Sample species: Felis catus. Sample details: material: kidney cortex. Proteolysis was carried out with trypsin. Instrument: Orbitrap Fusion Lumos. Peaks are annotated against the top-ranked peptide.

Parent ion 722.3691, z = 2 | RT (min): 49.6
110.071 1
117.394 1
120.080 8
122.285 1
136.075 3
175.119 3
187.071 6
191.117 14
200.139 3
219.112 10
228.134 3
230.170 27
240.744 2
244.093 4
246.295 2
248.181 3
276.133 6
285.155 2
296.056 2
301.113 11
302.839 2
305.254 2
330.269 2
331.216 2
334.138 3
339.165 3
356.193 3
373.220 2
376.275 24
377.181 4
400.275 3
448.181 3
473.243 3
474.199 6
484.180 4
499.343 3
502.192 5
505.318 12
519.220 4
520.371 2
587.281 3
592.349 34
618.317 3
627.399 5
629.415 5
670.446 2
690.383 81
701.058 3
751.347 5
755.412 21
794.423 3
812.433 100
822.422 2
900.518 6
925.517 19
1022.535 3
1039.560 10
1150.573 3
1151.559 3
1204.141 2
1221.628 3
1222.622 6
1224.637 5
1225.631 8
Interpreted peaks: y5 (812.433); y3 (592.349); tag ion (230.170); y1 (376.275); y4 (755.412); y6 (925.517); a2 (191.117); y2 (505.318); int GEN (301.113); y7 (1039.560); b2 (219.112); imm(F) (120.080); y9 (1225.631); b3 (276.133); int GE (187.071); b5-NH3 (502.192); int EN (244.093); b5 (519.220); y5-H2O (794.423); int NI-CO (200.139); int NI (228.134); int FGEN (448.181); imm(Y) (136.075); int FGE (334.138); y7-NH3 (1022.535); int NIG (285.155)
Top hit: AFGENIGYSEK[TMT6plex] (secure)
Chemical formula: C62[13C]4H99N14[15N]O21; Protein: Sodium/potassium-transporting ATPase subunit beta (ATP1B1, A0ABI7W9M3); Position in protein: 278-288; Taxon: Felis catus